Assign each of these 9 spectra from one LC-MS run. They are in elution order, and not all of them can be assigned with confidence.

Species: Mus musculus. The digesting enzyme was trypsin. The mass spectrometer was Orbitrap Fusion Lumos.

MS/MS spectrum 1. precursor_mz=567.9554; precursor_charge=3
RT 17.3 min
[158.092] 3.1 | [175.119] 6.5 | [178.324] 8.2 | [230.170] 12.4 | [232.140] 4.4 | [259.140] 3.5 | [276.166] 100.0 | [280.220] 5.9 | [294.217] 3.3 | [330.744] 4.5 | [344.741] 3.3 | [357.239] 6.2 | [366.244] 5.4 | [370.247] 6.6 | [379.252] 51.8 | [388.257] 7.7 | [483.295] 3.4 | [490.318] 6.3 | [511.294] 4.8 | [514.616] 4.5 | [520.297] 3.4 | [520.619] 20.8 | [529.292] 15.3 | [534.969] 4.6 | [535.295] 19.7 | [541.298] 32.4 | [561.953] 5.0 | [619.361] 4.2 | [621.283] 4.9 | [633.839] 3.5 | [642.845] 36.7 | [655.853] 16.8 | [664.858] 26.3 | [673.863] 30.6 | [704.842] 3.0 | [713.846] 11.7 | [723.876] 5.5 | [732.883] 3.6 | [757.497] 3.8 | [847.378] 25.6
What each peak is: 175.119 y1; 276.166 y2; 621.283 y5; 847.378 y7; 294.217 b1++; 344.741 b2++; 713.846 b8++; 158.092 y1-NH3; 259.140 y2-NH3; 757.497 b3-H3PO4; 379.252 b3-H3PO4++; 664.858 b8-H3PO4++; 704.842 b8-H2O++; 535.295 p-H3PO4+++; 561.953 p-H2O+++; 230.170 whole tag
Best candidate: [TMT6plex]-K[TMT6plex]TS[Phospho]PETEDTR
Confidence: very strong, 98%
Also possible: none
Calculated mass: 1700.8388 Da
Backbone bonds with an ion: 6 of 9
Taxon: Mus musculus
Measured neutral mass: 1700.844 Da

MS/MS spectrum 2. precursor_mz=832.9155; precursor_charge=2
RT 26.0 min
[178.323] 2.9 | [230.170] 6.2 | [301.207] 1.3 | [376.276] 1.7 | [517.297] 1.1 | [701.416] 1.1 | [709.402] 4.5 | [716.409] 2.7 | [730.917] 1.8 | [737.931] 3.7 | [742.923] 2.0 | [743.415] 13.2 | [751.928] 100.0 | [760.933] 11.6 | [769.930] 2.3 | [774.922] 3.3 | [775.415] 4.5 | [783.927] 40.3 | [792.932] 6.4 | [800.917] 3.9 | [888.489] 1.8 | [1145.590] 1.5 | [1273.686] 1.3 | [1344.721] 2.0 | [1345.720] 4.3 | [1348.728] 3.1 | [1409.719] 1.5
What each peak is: 376.276 y1; 301.207 b1; 701.416 y4-CH4SO; 517.297 b3-H3PO4; 783.927 p-H3PO4++; 800.917 p-CH4SO++; 230.170 whole tag
Best candidate: [TMT6plex]-AFS[Phospho]RENM[Oxidation]QK[TMT6plex]
Confidence: strong, 90%
Also possible: none
Calculated mass: 1663.8159 Da
Backbone bonds with an ion: 2 of 8
Taxon: Mus musculus
Measured neutral mass: 1663.816 Da

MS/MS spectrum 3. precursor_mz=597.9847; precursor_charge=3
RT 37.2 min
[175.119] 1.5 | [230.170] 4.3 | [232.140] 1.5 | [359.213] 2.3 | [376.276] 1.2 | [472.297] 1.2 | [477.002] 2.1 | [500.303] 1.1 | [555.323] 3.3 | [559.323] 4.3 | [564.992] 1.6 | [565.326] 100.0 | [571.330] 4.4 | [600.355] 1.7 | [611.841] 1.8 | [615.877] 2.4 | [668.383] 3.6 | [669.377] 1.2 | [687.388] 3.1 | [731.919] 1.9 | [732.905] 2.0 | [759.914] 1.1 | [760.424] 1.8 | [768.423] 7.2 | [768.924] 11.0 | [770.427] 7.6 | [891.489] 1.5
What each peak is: 175.119 y1; 232.140 y2; 359.213 b1; 472.297 b2; 600.355 b4; 687.388 b5; 615.877 b8++; 611.841 y10-H3PO4++; 668.383 y11-H3PO4++; 669.377 b5-H2O; 731.919 b10-H3PO4++; 760.424 b11-H3PO4++; 565.326 p-H3PO4+++; 230.170 whole tag
Best candidate: [TMT6plex]-ELGASVSK[TMT6plex]YS[Phospho]GR
Confidence: strong, 85%
Also possible: [TMT6plex]-ELGASVS[Phospho]K[TMT6plex]YSGR (very weak, 10%)
Calculated mass: 1790.9334 Da
Backbone bonds with an ion: 7 of 11
Taxon: Mus musculus
Measured neutral mass: 1790.932 Da

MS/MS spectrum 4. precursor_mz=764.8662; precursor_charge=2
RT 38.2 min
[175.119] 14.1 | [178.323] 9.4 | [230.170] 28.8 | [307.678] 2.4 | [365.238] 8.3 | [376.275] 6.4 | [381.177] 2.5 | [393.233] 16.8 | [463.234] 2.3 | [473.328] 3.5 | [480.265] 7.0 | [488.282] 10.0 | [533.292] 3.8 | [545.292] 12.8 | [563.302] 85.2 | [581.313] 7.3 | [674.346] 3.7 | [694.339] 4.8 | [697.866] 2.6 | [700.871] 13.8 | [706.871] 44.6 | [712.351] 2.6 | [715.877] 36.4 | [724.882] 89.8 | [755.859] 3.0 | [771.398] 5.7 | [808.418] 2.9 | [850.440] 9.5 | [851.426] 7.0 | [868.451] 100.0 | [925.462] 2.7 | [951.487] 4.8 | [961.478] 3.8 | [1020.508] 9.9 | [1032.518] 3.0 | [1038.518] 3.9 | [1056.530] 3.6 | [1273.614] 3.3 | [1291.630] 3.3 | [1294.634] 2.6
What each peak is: 175.119 y1; 488.282 y4; 674.346 y6; 771.398 y7; 868.451 y8; 393.233 b1; 480.265 b2; 850.440 y8-H2O; 851.426 y8-NH3; 951.487 y9-H3PO4; 1038.518 y10-H3PO4; 563.302 b3-H3PO4; 365.238 a1; 715.877 p-H3PO4++; 755.859 p-H2O++; 381.177 int. PPGE; 230.170 whole tag
Best candidate: [TMT6plex]-YST[Phospho]PPGEALER
Confidence: very strong, 99%
Also possible: none
Calculated mass: 1527.7173 Da
Backbone bonds with an ion: 7 of 10
Measured neutral mass: 1527.718 Da

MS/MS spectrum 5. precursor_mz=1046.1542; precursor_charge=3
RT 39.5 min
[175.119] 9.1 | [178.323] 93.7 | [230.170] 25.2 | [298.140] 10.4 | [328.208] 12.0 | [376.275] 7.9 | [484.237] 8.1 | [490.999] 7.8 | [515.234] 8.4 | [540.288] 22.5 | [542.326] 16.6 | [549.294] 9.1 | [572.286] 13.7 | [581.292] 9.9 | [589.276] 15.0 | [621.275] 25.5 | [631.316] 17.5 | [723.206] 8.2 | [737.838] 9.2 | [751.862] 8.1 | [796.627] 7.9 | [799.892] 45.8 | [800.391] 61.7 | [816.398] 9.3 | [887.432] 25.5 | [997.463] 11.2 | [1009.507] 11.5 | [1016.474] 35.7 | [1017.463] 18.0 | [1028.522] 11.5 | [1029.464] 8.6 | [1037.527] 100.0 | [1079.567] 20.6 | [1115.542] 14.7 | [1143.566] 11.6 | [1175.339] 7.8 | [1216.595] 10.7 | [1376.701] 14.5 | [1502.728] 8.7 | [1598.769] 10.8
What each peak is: 175.119 y1; 631.316 y6; 816.398 y8; 887.432 y9; 1016.474 y10; 1115.542 y11; 1216.595 y12; 1598.769 y16; 799.892 y16++; 1029.464 b6; 515.234 b6++; 621.275 b8++; 997.463 y20-NH3++; 542.326 b3-H3PO4; 328.208 b4-H3PO4++; 1143.566 b8-H3PO4; 572.286 b8-H3PO4++; 298.140 int. PAE; 484.237 int. PPSTT; 230.170 whole tag; 800.391 y16++ M+1
Best candidate: [TMT6plex]-RSS[Phospho]LM[Oxidation]EPDPAEPPSTTVEAANGAEQAR
Confidence: weak, 55%
Also possible: [TMT6plex]-RS[Phospho]SLM[Oxidation]EPDPAEPPSTTVEAANGAEQAR (weak, 40%)
Taxon: Mus musculus
Measured neutral mass: 3135.441 Da

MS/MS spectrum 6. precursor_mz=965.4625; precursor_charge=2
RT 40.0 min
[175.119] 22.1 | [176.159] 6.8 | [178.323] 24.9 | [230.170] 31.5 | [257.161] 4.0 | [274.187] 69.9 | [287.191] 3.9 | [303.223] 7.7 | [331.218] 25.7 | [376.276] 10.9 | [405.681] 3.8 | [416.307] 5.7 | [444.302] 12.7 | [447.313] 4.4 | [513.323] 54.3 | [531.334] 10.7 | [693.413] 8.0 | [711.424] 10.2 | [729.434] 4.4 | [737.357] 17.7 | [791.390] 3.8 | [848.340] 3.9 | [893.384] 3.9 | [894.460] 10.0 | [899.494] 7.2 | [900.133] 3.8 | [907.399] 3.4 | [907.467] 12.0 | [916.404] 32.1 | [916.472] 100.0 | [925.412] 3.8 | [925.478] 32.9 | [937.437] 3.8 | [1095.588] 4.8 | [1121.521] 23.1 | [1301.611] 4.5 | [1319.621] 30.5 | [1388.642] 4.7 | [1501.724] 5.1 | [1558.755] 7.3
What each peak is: 175.119 y1; 274.187 y2; 737.357 y6; 937.437 y8; 1121.521 y10; 331.218 b1; 444.302 b2; 531.334 b3; 257.161 y2-NH3; 1301.611 y12-H3PO4; 1388.642 y13-H3PO4; 1501.724 y14-H3PO4; 513.323 b3-H2O; 711.424 b5-H3PO4; 791.390 b5-H2O; 1095.588 b9-H3PO4; 1558.755 b13-H3PO4; 303.223 a1; 416.307 a2; 916.472 p-H3PO4++; 230.170 whole tag
Best candidate: [TMT6plex]-TLSPT[Phospho]PSAEGYQDVR
Confidence: weak, 50%
Also possible: [TMT6plex]-TLS[Phospho]PTPSAEGYQDVR (weak, 45%)
Taxon: Mus musculus
Measured neutral mass: 1928.910 Da

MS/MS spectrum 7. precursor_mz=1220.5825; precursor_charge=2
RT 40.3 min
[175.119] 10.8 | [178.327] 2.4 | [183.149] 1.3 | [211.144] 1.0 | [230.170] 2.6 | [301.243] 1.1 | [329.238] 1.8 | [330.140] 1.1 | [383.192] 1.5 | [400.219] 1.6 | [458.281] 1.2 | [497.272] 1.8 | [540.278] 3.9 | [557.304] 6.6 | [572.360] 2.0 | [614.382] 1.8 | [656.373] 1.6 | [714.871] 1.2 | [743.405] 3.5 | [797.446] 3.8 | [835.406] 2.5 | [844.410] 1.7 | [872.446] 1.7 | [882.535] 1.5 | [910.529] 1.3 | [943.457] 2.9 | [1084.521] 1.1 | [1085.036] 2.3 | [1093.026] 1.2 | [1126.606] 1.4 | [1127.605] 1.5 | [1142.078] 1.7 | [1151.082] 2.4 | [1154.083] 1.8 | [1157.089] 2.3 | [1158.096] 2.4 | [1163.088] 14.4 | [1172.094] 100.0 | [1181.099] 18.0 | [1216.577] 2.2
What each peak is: 175.119 y1; 557.304 y5; 656.373 y6; 743.405 y7; 872.446 y8; 1216.577 y12; 329.238 b1; 458.281 b2; 614.382 b3; 330.140 y3-NH3; 540.278 y5-NH3; 797.446 b6-H3PO4; 910.529 b7-H3PO4; 1126.606 b9-H3PO4; 301.243 a1; 383.192 int. PLGD; 230.170 whole tag; 1127.605 b9-H3PO4 M+1
Best candidate: [TMT6plex]-VERGGS[Phospho]ISEASGEESVPLGDR
Confidence: strong, 85%
Also possible: [TMT6plex]-VERGGSIS[Phospho]EASGEESVPLGDR (very weak, 10%)
Calculated mass: 2439.1482 Da
Backbone bonds with an ion: 9 of 20
Taxon: Mus musculus
Measured neutral mass: 2439.150 Da

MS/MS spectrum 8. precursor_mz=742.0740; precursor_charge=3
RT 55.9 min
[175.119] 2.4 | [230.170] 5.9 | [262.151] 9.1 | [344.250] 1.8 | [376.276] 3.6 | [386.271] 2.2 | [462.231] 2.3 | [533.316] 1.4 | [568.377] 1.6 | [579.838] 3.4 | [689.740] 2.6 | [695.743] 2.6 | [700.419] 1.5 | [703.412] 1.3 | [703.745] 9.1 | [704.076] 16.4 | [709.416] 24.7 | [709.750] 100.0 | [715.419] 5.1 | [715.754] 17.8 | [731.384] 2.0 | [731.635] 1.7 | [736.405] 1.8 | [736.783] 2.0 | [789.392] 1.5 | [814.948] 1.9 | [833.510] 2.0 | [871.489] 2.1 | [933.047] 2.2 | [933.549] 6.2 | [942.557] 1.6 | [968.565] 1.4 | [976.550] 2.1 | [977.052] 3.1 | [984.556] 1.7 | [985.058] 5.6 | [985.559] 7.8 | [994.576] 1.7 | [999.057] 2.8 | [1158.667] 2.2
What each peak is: 175.119 y1; 262.151 y2; 462.231 y4; 1158.667 y8; 579.838 y8++; 386.271 b1; 568.377 b3-H2O; 968.565 b7-H3PO4; 533.316 b8-H3PO4++; 933.047 b13-H3PO4++; 709.416 p-H3PO4+++; 736.405 p-NH3+++; 230.170 whole tag
Best candidate: [TMT6plex]-RLSES[Phospho]LAPIK[TMT6plex]EAESR
Confidence: weak, 60%
Also possible: [TMT6plex]-RLS[Phospho]ESLAPIK[TMT6plex]EAESR (weak, 40%)
Taxon: Mus musculus
Measured neutral mass: 2223.200 Da

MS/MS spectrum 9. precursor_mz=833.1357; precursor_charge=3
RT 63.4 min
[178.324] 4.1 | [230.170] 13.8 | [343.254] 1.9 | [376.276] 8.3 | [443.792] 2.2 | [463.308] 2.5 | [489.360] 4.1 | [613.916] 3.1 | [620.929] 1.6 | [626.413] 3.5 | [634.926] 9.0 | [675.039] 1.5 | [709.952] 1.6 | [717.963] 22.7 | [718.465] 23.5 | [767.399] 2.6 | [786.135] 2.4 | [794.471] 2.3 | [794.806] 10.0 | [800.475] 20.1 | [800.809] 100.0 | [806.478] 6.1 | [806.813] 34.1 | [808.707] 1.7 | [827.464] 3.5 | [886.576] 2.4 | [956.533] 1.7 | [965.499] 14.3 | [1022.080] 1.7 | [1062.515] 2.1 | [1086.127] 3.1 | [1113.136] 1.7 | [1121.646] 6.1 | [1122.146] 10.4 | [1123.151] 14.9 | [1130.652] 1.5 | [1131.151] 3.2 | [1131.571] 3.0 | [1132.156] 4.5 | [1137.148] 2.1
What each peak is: 376.276 y1; 489.360 y2; 767.399 y4; 965.499 y6; 343.254 b1; 886.576 b4; 443.792 b4++; 634.926 b7++; 1131.571 y8-H3PO4; 626.413 b7-NH3++; 717.963 b9-H3PO4++; 806.478 b10-H2O++; 800.475 p-H3PO4+++; 827.464 p-NH3+++; 230.170 whole tag; 718.465 b9-H3PO4++ M+1
Best candidate: [TMT6plex]-LK[TMT6plex]GELLRPS[Phospho]PTC[Methylthio]EIK[TMT6plex]
Confidence: very strong, 99%
Also possible: none
Calculated mass: 2496.3818 Da
Backbone bonds with an ion: 7 of 14
Taxon: Mus musculus
Measured neutral mass: 2496.385 Da